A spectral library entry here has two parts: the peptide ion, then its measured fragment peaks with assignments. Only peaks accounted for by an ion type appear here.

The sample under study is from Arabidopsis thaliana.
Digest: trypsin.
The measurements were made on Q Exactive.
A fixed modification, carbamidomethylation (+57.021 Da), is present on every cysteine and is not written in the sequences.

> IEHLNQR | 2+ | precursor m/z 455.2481
84.045	11	imm. E-H2O
86.097	100	imm. L/I
102.055	12	imm. E
110.072	70	imm. H
112.087	6	imm. R-NH3
158.092	2	y1-NH3
175.119	18	y1
215.139	14	a2
223.154	6	internal HL-CO
249.097	7	internal EH-H2O
251.150	2	internal HL
267.110	5	internal EH
334.185	30	y5^2+
380.194	5	b3
389.702	4	y6-H2O^2+
417.220	13	y3
530.304	26	y4
667.365	13	y5
796.407	4	y6
Probability: 0.99

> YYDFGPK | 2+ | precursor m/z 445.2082
70.066	7	imm. P
84.081	4	imm. K-NH3
120.081	4	imm. F
127.086	2	internal GP-CO
129.102	5	y1-H2O
130.086	1	y1-NH3
136.076	100	imm. Y
147.113	4	y1
155.081	4	internal GP
226.154	4	y2-H2O
244.165	14	y2
299.139	7	a2
301.186	14	y3
448.255	13	y4
563.281	9	y5
726.344	9	y6
Probability: 0.99